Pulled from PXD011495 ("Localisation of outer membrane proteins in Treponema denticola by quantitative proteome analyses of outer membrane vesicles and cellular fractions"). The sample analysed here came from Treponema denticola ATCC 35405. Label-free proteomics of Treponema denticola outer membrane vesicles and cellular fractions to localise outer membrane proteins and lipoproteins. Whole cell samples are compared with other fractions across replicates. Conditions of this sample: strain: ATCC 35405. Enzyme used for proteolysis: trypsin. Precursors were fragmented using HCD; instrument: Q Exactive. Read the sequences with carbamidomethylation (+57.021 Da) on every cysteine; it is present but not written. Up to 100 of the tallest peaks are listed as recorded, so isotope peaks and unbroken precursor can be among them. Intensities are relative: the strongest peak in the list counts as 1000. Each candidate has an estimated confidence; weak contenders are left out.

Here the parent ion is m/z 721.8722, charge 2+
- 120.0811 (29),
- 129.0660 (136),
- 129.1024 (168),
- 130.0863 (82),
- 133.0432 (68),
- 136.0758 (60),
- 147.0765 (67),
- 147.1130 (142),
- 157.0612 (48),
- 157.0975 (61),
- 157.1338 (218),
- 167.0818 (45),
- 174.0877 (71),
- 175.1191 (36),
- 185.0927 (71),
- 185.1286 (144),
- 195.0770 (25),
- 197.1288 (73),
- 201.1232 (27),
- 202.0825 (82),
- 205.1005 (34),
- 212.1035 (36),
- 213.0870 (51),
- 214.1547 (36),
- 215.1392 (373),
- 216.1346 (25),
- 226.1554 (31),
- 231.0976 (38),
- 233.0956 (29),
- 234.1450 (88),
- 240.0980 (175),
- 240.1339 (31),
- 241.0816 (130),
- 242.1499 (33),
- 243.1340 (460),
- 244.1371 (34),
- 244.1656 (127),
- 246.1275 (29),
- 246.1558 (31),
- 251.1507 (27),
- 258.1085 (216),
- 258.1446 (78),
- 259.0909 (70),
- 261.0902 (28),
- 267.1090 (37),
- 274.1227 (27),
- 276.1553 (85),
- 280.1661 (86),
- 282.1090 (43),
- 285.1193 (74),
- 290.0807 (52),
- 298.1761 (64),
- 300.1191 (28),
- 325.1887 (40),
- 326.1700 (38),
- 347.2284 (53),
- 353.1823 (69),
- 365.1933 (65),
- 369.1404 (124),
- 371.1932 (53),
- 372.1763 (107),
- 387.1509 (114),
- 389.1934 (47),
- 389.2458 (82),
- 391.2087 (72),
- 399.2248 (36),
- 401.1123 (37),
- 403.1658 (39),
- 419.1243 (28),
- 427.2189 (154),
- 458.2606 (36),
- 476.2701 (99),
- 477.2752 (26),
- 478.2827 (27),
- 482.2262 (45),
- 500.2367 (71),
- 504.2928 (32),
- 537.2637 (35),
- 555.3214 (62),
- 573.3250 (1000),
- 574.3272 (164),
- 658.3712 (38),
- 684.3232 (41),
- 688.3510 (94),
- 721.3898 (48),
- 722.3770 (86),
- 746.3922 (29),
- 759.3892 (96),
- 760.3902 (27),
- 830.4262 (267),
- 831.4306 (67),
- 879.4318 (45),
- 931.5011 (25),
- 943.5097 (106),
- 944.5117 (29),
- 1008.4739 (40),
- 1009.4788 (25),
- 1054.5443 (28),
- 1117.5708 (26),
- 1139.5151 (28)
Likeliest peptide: IEEQIAADPSLEK
Estimated confidence: 99%
Modifications: none
Formula: C62H103N15O24
Theoretical neutral mass: 1441.7300 Da
Precursor error: -0.1 ppm
Intensity explained: 69%
Backbone bonds with an ion: 10 of 12
Protein's organism: Treponema denticola
Stretches of unproven order: I1-E2, S10-L11
What each peak is:
y1	147.11
y2	276.16
y4	476.27
y5	573.33
y6	688.35
y7	759.39
y8	830.43
y9	943.51
b2	243.13
b3	372.18
b4	500.24
y1-18	129.10
y1-17	130.09
y2-18	258.14
y4-18	458.26
y7-18(2+)	371.19
y10-17	1054.54
b4-18	482.23
a2	215.14
int(PS-28)	157.10
int(IA-28)	157.13
int(PS-18)	167.08
int(PS)	185.09
int(IA)	185.13
int(SL)	201.12
int(DP)	213.09
int(QI-28)	214.15
int(EE-28)	231.10
int(EQ-18)	240.10
int(EE-18)	241.08
int(QI)	242.15
int(EQ)	258.11
int(EE)	259.09
int(PSL-18)	280.17
int(DPS-18)	282.11
int(PSL)	298.18
int(DPS)	300.12
int(EEQ-18)	369.14
int(EEQ)	387.15
int(PSLE)	427.22
b2+i	244.14
y4+i	477.28
y5+i	574.33
y7+i	760.39
y8+i	831.43
y9+i	944.51